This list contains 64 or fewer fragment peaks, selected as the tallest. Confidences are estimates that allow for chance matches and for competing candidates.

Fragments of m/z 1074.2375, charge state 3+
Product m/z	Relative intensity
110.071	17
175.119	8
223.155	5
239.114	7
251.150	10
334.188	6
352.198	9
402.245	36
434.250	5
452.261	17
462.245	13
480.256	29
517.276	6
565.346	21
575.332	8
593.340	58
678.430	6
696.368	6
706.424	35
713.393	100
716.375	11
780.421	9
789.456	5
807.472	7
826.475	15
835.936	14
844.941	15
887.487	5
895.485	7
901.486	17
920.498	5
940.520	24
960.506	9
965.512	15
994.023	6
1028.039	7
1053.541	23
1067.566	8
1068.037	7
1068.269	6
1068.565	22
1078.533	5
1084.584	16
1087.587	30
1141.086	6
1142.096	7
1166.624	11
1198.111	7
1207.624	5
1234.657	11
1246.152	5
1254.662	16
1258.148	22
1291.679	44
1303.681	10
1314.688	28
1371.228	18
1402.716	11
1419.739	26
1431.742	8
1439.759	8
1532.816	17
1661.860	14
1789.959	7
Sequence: AGLTHLITMDLHQKEIQGFFNIPVDNLR, very strong
Mods: none; Monoisotopic mass: 3219.6863 Da; Precursor error: +1.4 ppm; Explained intensity: 96%; Bonds covered: 22 of 27; Taxon: Homo sapiens
Marked peaks: y1 at 175.119 | y3 at 402.245 | y4 at 517.276 | y6 at 713.393 | y7 at 826.475 | y8 at 940.520 | y9 at 1087.587 | y10 at 1234.657 | y11 at 1291.679 | y12 at 1419.739 | y13 at 1532.816 | y14 at 1661.860 | y15 at 1789.959 | y15^2 at 895.485 | y17^2 at 1028.039 | y18^2 at 1084.584 | y19^2 at 1142.096 | y20^2 at 1207.624 | y21^2 at 1258.148 | y22^2 at 1314.688 | y23^2 at 1371.228 | y24^2 at 1439.759 | b5 at 480.256 | b6 at 593.340 | b7 at 706.424 | b8 at 807.472 | b10 at 1053.541 | b11 at 1166.624 | b12 at 1303.681 | b13 at 1431.742 | b13^2 at 716.375 | b14^2 at 780.421 | b15^2 at 844.941 | b16^2 at 901.486 | b17^2 at 965.512 | b18^2 at 994.023 | b19^2 at 1067.566 | b20^2 at 1141.086 | b21^2 at 1198.111 | b22^2 at 1254.662 | y6-NH3 at 696.368 | y12-NH3 at 1402.716 | b5-H2O at 462.245 | b6-H2O at 575.332 | b8-H2O at 789.456 | b9-H2O at 920.498 | b15-H2O^2 at 835.936 | b22-NH3^2 at 1246.152 | a5 at 452.261 | a6 at 565.346 | a7 at 678.430 | prec-NH3^3 at 1068.565 | int. HL-CO at 223.155 | int. TH at 239.114 | int. HL at 251.150 | int. LTH-H2O at 334.188 | int. LTH at 352.198 | immonium H at 110.071

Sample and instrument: The biological source of the sample is Homo sapiens. The peptides result from digestion with trypsin. For these spectra the fragmentation method was HCD.